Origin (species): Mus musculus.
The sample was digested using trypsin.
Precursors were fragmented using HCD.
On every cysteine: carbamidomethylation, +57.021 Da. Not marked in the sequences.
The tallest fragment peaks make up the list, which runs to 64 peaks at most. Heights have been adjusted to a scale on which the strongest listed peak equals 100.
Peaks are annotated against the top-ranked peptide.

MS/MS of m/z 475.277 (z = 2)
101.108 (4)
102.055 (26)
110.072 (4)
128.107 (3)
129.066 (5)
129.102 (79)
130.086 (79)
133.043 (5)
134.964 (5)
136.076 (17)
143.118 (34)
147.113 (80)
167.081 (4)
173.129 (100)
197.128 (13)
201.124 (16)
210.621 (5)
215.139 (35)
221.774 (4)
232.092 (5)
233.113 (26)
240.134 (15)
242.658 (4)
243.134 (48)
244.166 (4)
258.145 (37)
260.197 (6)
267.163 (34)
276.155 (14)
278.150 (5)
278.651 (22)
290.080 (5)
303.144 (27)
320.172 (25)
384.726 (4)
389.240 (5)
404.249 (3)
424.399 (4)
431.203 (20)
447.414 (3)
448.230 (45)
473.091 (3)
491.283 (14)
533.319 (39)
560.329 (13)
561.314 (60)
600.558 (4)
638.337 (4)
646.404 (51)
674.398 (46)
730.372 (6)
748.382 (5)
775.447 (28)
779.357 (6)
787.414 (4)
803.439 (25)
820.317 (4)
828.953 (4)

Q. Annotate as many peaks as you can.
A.
* 101.108 = immonium K
* 102.055 = immonium E
* 129.102 = y1-18
* 130.086 = y1-17
* 136.076 = immonium Y
* 147.113 = y1
* 215.139 = internal LE-28
* 242.658 = y4-18^2+
* 243.134 = internal LE
* 258.145 = y2-18
* 276.155 = y2
* 303.144 = b2-17
* 320.172 = b2
* 389.240 = y3
* 431.203 = b3-17
* 448.230 = b3
* 533.319 = a4
* 561.314 = b4
* 646.404 = a5
* 674.398 = b5
* 775.447 = a6
* 803.439 = b6

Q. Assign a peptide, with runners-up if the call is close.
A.
- YRQILEK [0.95]

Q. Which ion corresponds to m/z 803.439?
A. The m/z 803.439 peak is b6, meaning the first 6 residues (YRQILE), charge 1+.

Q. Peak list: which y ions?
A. y1, y2 and y3.